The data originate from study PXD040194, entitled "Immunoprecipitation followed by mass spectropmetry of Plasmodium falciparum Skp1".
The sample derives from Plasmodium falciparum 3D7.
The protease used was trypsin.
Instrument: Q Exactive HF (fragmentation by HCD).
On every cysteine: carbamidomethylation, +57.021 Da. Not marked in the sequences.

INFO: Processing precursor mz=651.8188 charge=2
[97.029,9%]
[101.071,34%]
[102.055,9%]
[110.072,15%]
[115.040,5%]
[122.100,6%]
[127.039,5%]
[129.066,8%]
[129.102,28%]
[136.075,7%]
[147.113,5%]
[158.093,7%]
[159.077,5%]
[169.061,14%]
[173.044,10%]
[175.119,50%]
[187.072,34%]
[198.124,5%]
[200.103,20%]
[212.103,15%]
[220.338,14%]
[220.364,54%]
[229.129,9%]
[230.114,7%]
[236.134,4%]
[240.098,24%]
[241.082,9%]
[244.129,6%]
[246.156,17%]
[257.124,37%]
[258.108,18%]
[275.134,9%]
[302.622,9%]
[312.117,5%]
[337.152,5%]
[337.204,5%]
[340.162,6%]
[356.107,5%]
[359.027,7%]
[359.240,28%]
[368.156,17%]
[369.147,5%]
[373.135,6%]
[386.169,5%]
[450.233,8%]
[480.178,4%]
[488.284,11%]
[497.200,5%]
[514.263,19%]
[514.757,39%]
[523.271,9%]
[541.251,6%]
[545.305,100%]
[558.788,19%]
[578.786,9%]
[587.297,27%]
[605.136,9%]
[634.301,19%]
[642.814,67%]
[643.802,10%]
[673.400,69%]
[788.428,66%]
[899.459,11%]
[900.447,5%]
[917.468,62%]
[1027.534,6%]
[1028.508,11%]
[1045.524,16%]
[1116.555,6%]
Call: EGAQEDKGEIAR (99%)
PTMs: none; Monoisotopic mass: 1301.6212 Da; Mass error: +1.4 ppm; Matched intensity: 76%; Protein: CCT-beta (PF3D7_0306800, O97247); Protein positions: 12-23; Species: Plasmodium falciparum; Observed mass: 1301.623 Da
Fragment matches:
imm. Q	101.071
a1	102.055
int GA	129.066
y1-NH3	158.093
a2	159.077
b2-H2O	169.061
y1	175.119
b2	187.072
int AQ	200.103
y2-NH3	229.129
a3	230.114
b3-H2O	240.098
int DK	244.129
y2	246.156
int GAQ	257.124
b3	258.108
y6 2+	337.204
y3	359.240
b4-H2O	368.156
int QED	373.135
b4	386.169
y8-H2O 2+	450.233
y4	488.284
b5-H2O	497.200
y9-H2O 2+	514.263
y9-NH3 2+	514.757
y9 2+	523.271
y5	545.305
y10 2+	558.788
y11-NH3 2+	578.786
y11 2+	587.297
parent-H2O 2+	642.814
y6	673.400
y7	788.428
y8-H2O	899.459
y8-NH3	900.447
y8	917.468
y9-NH3	1028.508
y9	1045.524
y10	1116.555